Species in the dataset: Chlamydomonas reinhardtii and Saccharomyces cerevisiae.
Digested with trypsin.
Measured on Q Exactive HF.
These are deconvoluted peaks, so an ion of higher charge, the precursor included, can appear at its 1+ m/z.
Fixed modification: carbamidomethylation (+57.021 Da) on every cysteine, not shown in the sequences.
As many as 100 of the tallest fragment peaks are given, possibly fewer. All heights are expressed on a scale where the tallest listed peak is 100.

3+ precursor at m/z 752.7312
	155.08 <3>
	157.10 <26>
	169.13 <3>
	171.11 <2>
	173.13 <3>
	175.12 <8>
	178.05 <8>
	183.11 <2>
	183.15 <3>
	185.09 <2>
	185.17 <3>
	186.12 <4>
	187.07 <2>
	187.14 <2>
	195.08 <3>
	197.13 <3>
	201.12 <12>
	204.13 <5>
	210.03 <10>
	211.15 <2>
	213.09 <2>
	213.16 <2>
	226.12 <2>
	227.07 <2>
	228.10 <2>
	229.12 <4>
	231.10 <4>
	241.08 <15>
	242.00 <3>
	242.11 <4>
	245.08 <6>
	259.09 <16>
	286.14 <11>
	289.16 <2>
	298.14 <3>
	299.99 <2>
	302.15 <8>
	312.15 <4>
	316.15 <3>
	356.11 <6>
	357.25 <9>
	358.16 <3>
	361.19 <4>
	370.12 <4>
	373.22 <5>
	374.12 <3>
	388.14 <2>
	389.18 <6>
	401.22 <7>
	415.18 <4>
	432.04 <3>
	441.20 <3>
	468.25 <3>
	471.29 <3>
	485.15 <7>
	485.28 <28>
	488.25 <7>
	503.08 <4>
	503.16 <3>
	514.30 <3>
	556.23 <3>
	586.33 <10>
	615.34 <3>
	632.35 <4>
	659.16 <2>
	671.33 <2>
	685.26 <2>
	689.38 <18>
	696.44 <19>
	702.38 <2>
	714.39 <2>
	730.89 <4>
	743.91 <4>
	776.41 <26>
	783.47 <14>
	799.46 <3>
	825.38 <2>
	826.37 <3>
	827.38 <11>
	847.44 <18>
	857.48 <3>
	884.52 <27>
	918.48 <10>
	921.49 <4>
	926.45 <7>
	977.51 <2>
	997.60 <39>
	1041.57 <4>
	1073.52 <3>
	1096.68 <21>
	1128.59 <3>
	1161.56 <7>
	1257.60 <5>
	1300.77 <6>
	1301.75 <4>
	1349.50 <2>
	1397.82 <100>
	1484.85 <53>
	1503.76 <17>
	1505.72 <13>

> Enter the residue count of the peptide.
21 residues in total.

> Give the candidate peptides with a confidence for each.
GVEEEDISPGFVLTSPKNPIK [99%]

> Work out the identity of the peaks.
155.08 int. PG
157.10 b2
173.13 int. IS-CO
183.11 int. IS-H2O
183.15 int. PI-CO
185.09 int. SP
185.17 int. VL-CO
201.12 int. IS
211.15 int. PI
213.16 int. VL
227.07 int. ED-H2O
229.12 int. VE
231.10 int. EE-CO
241.08 int. EE-H2O
242.11 int. SPG
245.08 int. ED
259.09 int. EE
286.14 b3
298.14 int. DIS-H2O
302.15 int. PGF
316.15 int. DIS
356.11 int. EED-H2O
357.25 y3
358.16 int. VEE
370.12 int. EEE-H2O
374.12 int. EED
388.14 int. EEE
389.18 int. SPGF
401.22 int. PGFV
415.18 b4
471.29 y4
503.16 int. EEED
514.30 int. PGFVL
696.44 y6
783.47 y7
799.46 y15++
884.52 y8
921.49 y17++
977.51 y18-NH3++
997.60 y9
1096.68 y10
1128.59 precursor++
1300.77 y12
1397.82 y13
1484.85 y14

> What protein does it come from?
Eukaryotic peptide chain release factor GTP-binding subunit (SUP35, P05453, Saccharomyces cerevisiae), residues 557 to 577.

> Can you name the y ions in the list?
y3, y4, y6, y7, y8, y9, y10, y12, y13, y14, y15 and y17.